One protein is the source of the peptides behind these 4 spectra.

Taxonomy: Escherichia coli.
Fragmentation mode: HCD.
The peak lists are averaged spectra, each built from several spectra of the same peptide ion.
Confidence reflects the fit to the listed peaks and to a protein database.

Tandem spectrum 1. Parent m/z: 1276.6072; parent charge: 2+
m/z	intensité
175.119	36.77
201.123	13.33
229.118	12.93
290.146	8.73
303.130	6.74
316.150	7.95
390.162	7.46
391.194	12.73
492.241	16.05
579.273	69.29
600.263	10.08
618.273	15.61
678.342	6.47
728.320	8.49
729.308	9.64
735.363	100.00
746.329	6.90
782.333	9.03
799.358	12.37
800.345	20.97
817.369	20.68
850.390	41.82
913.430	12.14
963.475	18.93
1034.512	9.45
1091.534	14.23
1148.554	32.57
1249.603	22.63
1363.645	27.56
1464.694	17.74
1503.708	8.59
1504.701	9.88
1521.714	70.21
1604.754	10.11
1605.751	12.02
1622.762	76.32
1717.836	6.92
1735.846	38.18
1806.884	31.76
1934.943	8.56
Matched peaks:
175.119 → y1+
290.146 → y2+
391.194 → y3+
492.241 → y4+
579.273 → y5+
678.342 → y6+
735.363 → y7+
850.390 → y8+
963.475 → y9+
1034.512 → y10+
1091.534 → y11+
1148.554 → y12+
1249.603 → y13+
1363.645 → y14+
1464.694 → y15+
1521.714 → y16+
1622.762 → y17+
1735.846 → y18+
1806.884 → y19+
1934.943 → y20+
229.118 → b2+
316.150 → b3+
618.273 → b6+
746.329 → b7+
817.369 → b8+
1503.708 → y16-H2O+
1504.701 → y16-NH3+
1604.754 → y17-H2O+
1717.836 → y18-H2O+
600.263 → b6-H2O+
728.320 → b7-H2O+
729.308 → b7-NH3+
799.358 → b8-H2O+
800.345 → b8-NH3+
913.430 → b9-NH3+
201.123 → a2+
303.130 → int. SNT
390.162 → int. SSNT
1605.751 → y17-H2O+ M+1
Proposed peptide: DLSSNTQALTGTNTGGAIDGVSTTDR
Confidence in the match: very high, 99%

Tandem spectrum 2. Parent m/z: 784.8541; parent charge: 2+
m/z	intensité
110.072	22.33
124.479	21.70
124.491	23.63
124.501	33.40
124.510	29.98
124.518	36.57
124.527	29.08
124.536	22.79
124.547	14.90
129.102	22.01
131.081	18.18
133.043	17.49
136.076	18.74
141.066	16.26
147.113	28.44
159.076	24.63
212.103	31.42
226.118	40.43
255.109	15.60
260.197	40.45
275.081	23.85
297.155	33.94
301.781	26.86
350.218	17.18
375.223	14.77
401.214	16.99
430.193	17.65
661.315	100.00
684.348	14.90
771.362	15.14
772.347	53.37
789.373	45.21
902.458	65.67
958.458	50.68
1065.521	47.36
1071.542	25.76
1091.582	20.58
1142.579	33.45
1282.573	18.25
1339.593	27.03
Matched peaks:
147.113 → y1+
260.197 → y2+
375.223 → y3+
661.315 → y6+
789.373 → y7+
902.458 → y8+
1065.521 → y9+
1282.573 → y11+
1339.593 → y12+
159.076 → b2+
129.102 → y1-H2O+
771.362 → y7-H2O+
772.347 → y7-NH3+
141.066 → b2-H2O+
212.103 → b3-H2O+
131.081 → a2+
275.081 → int. GGC[Carbamidomethyl]
133.043 → imm(C(cam))
136.076 → imm(Y)
Proposed peptide: ASAGGC[Carbamidomethyl]YLQGNDDLK
Confidence in the match: very high, 99%

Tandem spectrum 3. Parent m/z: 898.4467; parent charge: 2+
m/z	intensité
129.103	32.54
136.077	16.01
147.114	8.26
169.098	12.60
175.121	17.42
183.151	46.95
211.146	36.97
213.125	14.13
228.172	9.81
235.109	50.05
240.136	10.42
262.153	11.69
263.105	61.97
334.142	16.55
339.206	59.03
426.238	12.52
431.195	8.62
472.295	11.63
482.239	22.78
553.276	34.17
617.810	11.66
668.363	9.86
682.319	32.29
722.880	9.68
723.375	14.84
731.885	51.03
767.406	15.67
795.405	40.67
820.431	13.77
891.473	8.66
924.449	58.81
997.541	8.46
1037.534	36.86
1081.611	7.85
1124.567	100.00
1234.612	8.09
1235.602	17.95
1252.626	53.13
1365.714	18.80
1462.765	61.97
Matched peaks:
175.121 → y1+
262.153 → y2+
482.239 → y4+
553.276 → y5+
682.319 → y6+
795.405 → y7+
924.449 → y8+
1037.534 → y9+
1124.567 → y10+
1252.626 → y11+
1365.714 → y12+
1462.765 → y13+
731.885 → y13++
767.406 → y14++
263.105 → b2+
334.142 → b3+
431.195 → b4+
1234.612 → y11-H2O+
1235.602 → y11-NH3+
617.810 → y11-H2O++
722.880 → y13-H2O++
723.375 → y13-NH3++
235.109 → a2+
169.098 → int. AP
183.151 → int. PL-CO
211.146 → int. PL
339.206 → int. PLQ
426.238 → int. PLQS
668.363 → int. PLQSLE
136.077 → imm(Y)
Proposed peptide: DFAPLQSLELEAGYSR
Confidence in the match: very high, 99%

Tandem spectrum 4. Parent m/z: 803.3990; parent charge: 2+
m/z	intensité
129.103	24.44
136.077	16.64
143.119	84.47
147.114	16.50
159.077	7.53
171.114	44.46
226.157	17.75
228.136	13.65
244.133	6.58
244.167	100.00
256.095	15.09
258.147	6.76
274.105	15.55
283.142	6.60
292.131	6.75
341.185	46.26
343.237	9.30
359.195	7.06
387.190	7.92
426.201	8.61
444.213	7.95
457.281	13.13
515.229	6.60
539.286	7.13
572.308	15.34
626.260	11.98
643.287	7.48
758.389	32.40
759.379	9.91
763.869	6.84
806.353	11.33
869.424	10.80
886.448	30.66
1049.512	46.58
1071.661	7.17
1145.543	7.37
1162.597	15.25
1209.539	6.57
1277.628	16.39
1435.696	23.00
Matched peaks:
147.114 → y1+
244.167 → y2+
343.237 → y3+
457.281 → y4+
572.308 → y5+
758.389 → y6+
886.448 → y7+
1049.512 → y8+
1162.597 → y9+
1277.628 → y10+
1435.696 → y12+
171.114 → b2+
228.136 → b3+
444.213 → b5+
129.103 → y1-H2O+
226.157 → y2-H2O+
869.424 → y7-NH3+
759.379 → y13-NH3++
426.201 → b5-H2O+
539.286 → b6-H2O+
143.119 → a2+
159.077 → int. GT
256.095 → int. GTD-H2O
258.147 → int. VGT
274.105 → int. GTD
292.131 → int. YQ
387.190 → int. GTDL
515.229 → int. WDNV
136.077 → imm(Y)
Proposed peptide: AVGTDLYQWDNVPK
Confidence in the match: very high, 99%

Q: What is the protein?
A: Ferrienterobactin receptor (fepA, P05825).

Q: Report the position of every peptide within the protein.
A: DFAPLQSLELEAGYSR (262-277), DLSSNTQALTGTNTGGAIDGVSTTDR (398-423), ASAGGCYLQGNDDLK (511-525), AVGTDLYQWDNVPK (569-582).

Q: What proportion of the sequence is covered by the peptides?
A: Of 746 residues, they cover 71 (10%).